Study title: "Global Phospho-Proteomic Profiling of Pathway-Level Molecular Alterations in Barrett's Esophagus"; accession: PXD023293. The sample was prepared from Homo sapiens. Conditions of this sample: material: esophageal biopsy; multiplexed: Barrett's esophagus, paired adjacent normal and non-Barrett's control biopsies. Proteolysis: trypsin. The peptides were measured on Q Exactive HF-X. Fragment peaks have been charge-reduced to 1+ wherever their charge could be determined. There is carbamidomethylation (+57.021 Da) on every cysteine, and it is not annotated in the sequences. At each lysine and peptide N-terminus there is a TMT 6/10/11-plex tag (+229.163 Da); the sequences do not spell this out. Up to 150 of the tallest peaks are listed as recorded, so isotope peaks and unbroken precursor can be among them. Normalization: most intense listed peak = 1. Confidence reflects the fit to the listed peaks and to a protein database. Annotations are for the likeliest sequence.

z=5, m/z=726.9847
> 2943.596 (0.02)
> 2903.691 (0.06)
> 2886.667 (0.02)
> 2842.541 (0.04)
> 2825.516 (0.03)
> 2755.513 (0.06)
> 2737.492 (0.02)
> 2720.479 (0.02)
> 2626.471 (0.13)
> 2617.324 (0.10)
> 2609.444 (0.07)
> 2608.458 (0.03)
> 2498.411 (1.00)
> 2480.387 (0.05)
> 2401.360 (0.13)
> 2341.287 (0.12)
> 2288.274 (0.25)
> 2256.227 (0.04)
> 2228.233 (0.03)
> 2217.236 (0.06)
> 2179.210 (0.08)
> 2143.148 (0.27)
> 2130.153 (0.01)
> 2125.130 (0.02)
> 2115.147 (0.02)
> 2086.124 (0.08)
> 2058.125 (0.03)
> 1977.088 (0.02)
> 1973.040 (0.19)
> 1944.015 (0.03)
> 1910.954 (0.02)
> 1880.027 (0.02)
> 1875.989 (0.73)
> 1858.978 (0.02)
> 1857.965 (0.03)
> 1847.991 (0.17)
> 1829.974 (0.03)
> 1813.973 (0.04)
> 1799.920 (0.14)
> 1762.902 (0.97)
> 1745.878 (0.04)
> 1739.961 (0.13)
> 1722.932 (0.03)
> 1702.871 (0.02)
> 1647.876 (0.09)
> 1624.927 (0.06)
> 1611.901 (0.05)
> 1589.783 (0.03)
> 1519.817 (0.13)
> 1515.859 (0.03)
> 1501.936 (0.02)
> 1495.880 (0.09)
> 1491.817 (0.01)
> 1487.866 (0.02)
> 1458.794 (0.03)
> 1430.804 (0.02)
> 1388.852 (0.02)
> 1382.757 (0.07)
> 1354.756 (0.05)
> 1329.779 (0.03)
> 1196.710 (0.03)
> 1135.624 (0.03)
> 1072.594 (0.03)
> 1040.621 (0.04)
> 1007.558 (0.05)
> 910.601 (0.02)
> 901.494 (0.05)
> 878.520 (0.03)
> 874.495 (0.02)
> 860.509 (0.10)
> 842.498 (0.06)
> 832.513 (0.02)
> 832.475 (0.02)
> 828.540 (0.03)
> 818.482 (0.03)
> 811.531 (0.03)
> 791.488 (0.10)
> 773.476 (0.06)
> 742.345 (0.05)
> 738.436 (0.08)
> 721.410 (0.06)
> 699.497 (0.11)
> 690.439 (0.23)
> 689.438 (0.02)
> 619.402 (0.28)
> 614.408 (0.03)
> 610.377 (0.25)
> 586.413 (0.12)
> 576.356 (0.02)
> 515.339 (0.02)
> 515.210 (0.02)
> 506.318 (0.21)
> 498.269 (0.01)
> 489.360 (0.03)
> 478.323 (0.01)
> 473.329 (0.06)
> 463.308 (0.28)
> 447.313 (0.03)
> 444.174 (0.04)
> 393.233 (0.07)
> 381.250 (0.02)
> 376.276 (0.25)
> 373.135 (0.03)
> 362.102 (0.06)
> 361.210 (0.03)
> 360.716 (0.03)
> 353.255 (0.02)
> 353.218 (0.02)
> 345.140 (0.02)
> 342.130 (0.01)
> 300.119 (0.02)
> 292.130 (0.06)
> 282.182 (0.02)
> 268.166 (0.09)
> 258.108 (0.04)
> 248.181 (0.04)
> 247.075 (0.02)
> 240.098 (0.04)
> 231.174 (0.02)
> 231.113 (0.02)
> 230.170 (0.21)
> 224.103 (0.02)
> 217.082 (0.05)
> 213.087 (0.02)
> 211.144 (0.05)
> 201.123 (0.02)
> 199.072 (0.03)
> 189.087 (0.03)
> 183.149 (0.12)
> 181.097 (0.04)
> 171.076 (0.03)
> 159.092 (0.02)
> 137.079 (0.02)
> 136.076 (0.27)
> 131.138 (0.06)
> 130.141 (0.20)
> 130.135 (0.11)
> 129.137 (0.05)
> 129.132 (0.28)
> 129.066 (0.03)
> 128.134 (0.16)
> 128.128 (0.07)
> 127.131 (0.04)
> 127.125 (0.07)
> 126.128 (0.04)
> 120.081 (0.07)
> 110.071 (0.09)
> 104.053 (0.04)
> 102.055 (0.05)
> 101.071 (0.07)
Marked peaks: {"376.276": "y1 +K", "463.308": "y2 +S", "610.377": "y3 +F", "738.436": "y4 +Q", "901.494": "y5 +Y", "361.210": "b1 +M", "498.269": "b2 +H", "1072.594": "b7", "1382.757": "b11", "1519.817": "b12 +H", "1647.876": "b13 +Q", "1762.902": "b14 +D", "1875.989": "b15 +L", "1973.040": "b16 +P", "2086.124": "b17 +L", "2143.148": "b18 +G", "2256.227": "b19 +L", "2617.324": "b22 +MDD", "721.410": "y4-NH3", "360.716": "y4-H2O++", "1745.878": "b14-NH3", "1857.965": "b15-H2O", "2125.130": "b18-H2O", "1354.756": "a11", "1491.817": "a12", "1847.991": "a15", "2058.125": "a17", "2115.147": "a18", "2228.233": "a19", "183.149": "internal-LP-CO", "211.144": "internal-LP", "247.075": "internal-MD", "268.166": "internal-PLG", "292.130": "internal-YQ", "362.102": "internal-MDD", "381.250": "internal-LPLG", "101.071": "imm Q", "104.053": "imm M", "110.071": "imm H", "120.081": "imm F", "136.076": "imm Y", "230.170": "cleaved tag", "126.128": "tag reporter", "127.125": "tag reporter", "127.131": "tag reporter", "128.128": "tag reporter", "128.134": "tag reporter", "129.132": "tag reporter", "129.137": "tag reporter", "130.135": "tag reporter", "130.141": "tag reporter", "131.138": "tag reporter", "137.079": "imm Y M+1", "231.174": "cleaved tag M+1", "1858.978": "b15-H2O M+1"}
Candidate: MHAAYIRPGGVHQDLPLGLMDDIYQFSK 0.99
Mods: only the fixed ones
Molecular formula: C159[13C]8H258N40[15N]2O44S2
Theoretical neutral mass: 3629.8893 Da
Precursor mass error: -0.6 ppm
Intensity explained: 53%
From protein: NADH dehydrogenase [ubiquinone] iron-sulfur protein 2, mitochondrial (NDUFS2, O75306)
Protein positions: 222-249
Species: Homo sapiens
Order not shown by the fragments: A3-R7, P8-V11, M20-D22